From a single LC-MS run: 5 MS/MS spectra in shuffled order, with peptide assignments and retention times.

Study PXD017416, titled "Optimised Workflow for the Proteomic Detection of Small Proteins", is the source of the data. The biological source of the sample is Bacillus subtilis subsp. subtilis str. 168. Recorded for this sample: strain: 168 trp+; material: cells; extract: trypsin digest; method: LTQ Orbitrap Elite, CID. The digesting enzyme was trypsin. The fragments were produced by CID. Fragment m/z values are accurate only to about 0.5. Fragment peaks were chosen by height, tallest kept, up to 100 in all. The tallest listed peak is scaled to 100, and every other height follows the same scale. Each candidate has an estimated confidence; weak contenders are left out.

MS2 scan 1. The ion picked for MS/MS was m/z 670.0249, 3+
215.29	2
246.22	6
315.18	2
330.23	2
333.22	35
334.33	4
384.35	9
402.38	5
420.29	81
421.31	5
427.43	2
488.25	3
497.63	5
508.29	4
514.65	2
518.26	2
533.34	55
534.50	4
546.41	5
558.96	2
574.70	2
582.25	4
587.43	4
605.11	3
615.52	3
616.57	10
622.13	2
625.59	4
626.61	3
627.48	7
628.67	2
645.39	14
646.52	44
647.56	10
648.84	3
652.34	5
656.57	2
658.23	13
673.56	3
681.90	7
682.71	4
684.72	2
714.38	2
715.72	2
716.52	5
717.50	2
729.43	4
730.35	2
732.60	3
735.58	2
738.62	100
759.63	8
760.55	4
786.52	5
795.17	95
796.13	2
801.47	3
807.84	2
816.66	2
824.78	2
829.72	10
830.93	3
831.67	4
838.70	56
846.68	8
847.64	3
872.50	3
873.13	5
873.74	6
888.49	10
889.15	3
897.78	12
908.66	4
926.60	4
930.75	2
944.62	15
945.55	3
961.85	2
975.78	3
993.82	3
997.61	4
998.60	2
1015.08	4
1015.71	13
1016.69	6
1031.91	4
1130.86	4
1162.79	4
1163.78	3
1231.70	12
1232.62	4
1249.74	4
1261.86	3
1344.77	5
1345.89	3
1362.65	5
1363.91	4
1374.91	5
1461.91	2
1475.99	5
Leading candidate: TLDDTVADLAFSLILSSAR [99%]
Annotated peaks: b2 = 215.29, y2 = 246.22, b3 = 330.23, y3 = 333.22, y4-H2O = 402.38, y4 = 420.29, y4+i = 421.31, y9^2 = 497.63, y5 = 533.34, y5+i = 534.50, b5 = 546.41, b12-H2O^2 = 616.57, b6-H2O = 627.48, b6-H2O+i = 628.67, b6 = 645.39, y6 = 646.52, y6+i = 647.56, b7 = 716.52, b7+i = 717.50, b14^2 = 738.62, y7 = 759.63, y7+i = 760.55, b15^2 = 795.17, b16-H2O^2 or y8-NH3 = 829.72, b16^2 = 838.70, y8 = 846.68, y8+i = 847.64, y17-H2O^2 = 888.49, y17^2 = 897.78, b9 = 944.62, b9+i = 945.55, y9 = 993.82, b10 = 1015.71, b10+i = 1016.69, b11 = 1162.79, b11+i = 1163.78, b12-H2O = 1231.70, b12-H2O+i = 1232.62, b12 = 1249.74, b13 = 1362.65, y13 = 1363.91, b14 = 1475.99
RT: 157.2 min

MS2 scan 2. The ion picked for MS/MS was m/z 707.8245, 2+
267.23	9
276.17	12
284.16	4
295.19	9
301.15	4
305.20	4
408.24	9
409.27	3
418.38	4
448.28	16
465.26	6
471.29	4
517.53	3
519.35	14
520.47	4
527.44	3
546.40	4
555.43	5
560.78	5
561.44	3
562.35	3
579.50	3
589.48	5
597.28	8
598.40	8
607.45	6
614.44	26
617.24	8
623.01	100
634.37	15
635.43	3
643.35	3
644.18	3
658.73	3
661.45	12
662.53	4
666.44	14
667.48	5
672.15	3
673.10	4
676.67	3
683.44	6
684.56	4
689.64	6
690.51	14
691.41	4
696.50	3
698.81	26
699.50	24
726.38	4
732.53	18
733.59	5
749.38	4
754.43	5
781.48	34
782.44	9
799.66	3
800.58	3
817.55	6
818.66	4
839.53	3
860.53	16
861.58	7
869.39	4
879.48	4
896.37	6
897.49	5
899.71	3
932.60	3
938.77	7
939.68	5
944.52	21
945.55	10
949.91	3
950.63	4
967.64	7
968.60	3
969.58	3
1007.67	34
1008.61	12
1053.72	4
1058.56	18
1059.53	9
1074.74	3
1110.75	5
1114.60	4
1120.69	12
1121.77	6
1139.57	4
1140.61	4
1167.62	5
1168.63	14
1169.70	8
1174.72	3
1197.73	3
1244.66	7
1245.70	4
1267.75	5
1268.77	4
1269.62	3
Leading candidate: AVWNYDFAGDTR [99%]
Annotated peaks: y2 = 276.17, y4 = 448.28, b4 = 471.29, y5 = 519.35, y5+i = 520.47, y10^2 = 623.01, b5 = 634.37, b5+i = 635.43, y6 = 666.44, y6+i = 667.48, parent-H2O^2 = 698.81, b6 = 749.38, y7 = 781.48, y7+i = 782.44, b7-NH3 = 879.48, y8 = 944.52, y8+i = 945.55, b8 = 967.64, b8+i = 968.60, y9 = 1058.56, y9+i = 1059.53, b10 = 1139.57, y10 = 1244.66, y10+i = 1245.70
RT: 90.8 min

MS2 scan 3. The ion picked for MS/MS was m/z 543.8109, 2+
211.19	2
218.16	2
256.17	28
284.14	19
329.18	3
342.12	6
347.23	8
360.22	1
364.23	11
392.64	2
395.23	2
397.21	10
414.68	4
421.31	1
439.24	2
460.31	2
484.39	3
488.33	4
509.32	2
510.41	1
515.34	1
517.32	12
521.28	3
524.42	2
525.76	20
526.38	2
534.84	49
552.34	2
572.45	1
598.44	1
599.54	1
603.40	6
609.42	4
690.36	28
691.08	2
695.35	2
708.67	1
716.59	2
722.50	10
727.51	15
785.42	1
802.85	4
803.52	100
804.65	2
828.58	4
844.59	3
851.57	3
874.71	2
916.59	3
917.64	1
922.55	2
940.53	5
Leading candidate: (+57.02)-IILSDQNVK [85%]
Annotated peaks: a2 = 256.17, b2 = 284.14, y3-H2O = 342.12, b3 = 397.21, b4 = 484.39, y4 = 488.33, parent-H2O^2 = 534.84, y5 = 603.40, y6 = 690.36, b6 = 727.51, y7 = 803.52, y7+i = 804.65, y8 = 916.59, y8+i = 917.64, b8 = 940.53
RT: 58.3 min

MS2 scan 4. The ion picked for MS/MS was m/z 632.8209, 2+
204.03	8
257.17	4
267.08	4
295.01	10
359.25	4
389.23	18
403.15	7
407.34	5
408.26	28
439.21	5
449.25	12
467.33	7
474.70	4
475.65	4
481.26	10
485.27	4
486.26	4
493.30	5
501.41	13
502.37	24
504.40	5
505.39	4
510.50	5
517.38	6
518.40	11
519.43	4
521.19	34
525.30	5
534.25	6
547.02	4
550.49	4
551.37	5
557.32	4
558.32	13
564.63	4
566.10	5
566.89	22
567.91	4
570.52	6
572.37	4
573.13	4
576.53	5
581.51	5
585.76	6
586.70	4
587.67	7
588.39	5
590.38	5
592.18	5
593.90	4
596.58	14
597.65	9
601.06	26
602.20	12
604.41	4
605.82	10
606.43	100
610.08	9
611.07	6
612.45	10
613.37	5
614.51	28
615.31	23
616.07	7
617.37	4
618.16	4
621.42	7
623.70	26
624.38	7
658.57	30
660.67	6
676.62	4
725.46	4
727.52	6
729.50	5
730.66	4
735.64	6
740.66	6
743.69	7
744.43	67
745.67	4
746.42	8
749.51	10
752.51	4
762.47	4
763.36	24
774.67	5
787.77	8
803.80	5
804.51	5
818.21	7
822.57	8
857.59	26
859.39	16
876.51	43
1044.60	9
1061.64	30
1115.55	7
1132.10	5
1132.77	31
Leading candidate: MYILNQLGQAN [95%]
Annotated peaks: y2 = 204.03, a2 = 267.08, y4 = 389.23, b3 = 408.26, y5-NH3 = 485.27, a4 = 493.30, y5 = 502.37, b4 = 521.19, b5-H2O = 617.37, parent-H2O^2 = 623.70, y7 = 744.43, b6-NH3 = 746.42, b6 = 763.36, y8 = 857.59, b7 = 876.51, b9-NH3 = 1044.60, b9 = 1061.64, b10 = 1132.77
RT: 104.0 min

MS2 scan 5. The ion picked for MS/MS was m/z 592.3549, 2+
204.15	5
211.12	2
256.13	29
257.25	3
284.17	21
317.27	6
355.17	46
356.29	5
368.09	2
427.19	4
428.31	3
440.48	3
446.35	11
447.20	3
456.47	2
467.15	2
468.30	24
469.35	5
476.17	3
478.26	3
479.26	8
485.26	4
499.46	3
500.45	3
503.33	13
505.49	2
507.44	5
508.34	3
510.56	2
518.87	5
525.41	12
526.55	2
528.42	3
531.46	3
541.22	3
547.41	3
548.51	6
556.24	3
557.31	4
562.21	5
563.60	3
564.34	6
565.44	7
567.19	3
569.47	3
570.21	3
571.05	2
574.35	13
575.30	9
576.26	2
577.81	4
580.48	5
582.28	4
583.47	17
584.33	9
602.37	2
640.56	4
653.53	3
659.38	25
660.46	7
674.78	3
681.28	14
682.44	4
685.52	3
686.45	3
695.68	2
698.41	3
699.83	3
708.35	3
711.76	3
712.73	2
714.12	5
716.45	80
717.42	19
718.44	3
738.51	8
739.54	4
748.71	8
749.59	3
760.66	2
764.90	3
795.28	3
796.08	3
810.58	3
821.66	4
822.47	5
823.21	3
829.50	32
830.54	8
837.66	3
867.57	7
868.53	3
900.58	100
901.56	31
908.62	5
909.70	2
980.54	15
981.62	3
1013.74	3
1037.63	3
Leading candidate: (+57.02)-IIALGGVGEIGK [90%]
Annotated peaks: y2 = 204.15, a2 = 256.13, b2 = 284.17, y3 = 317.27, b3 = 355.17, b3+i = 356.29, y4 = 446.35, y4+i = 447.20, b4 = 468.30, b4+i = 469.35, y5-H2O = 485.26, y5 = 503.33, b5 = 525.41, b5+i = 526.55, b6-H2O = 564.34, parent-H2O^2 = 583.47, y6 = 602.37, y7 = 659.38, y7+i = 660.46, y8-H2O = 698.41, y8 = 716.45, y8+i = 717.42, b8 = 738.51, b8+i = 739.54, y9 = 829.50, y9+i = 830.54, b9 = 867.57, b9+i = 868.53, y10 = 900.58, y10+i = 901.56, b10 = 980.54, b10+i = 981.62, b11 = 1037.63
RT: 104.8 min